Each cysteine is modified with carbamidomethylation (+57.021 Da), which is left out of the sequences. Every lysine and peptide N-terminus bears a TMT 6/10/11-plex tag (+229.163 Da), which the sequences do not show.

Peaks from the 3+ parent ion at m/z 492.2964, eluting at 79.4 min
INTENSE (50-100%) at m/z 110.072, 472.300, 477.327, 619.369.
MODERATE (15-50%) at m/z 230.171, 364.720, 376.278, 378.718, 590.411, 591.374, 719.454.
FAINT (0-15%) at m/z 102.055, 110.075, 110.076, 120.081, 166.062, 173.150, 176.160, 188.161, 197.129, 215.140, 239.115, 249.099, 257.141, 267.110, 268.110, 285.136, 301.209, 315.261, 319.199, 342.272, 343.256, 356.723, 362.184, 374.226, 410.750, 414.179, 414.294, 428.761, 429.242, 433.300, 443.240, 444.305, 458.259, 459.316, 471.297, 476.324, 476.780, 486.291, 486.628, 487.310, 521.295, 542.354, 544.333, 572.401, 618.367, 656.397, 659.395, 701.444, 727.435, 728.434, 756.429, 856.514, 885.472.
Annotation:
  376.278 y1
  477.327 y2
  590.411 y3
  719.454 y4
  856.514 y5
  428.761 y5^2
  343.256 b1
  472.300 b2
  619.369 b3
  756.429 b4
  378.718 b4^2
  885.472 b5
  443.240 b5^2
  459.316 y2-H2O
  572.401 y3-H2O
  701.444 y4-H2O
  315.261 a1
  444.305 a2
  591.374 a3
  728.434 a4
  486.291 precursor-H2O^3
  197.129 internal IT-H2O
  215.140 internal IT
  239.115 internal HE-CO
  249.099 internal HE-H2O
  257.141 internal FH-CO
  267.110 internal HE
  285.136 internal FH
  414.179 internal EFH
  102.055 imm. E
  110.072 imm. H
  120.081 imm. F
  230.171 whole tag
  486.628 precursor-H2O^3+i
Ranked matches:
* IEFHEITK (almost certain)
Elemental formula: C63[13C]8H113N13[15N]2O18 | Precursor mass error: +5.2 ppm | Intensity explained: 88% | Bonds covered: 7 of 7 | Taxon: Desulfitobacterium hafniense | Observed mass: 1473.867 Da

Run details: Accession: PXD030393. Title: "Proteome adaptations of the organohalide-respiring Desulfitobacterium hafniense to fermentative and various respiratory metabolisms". organism=Desulfitobacterium hafniense DCB-2. The sample: strain: DCB-2; material: cells; extract: OFF-Gel peptide fraction; fraction: 05. Protein digestion was performed with trypsin. Fragmentation was carried out by HCD, with Orbitrap Fusion Lumos as the instrument.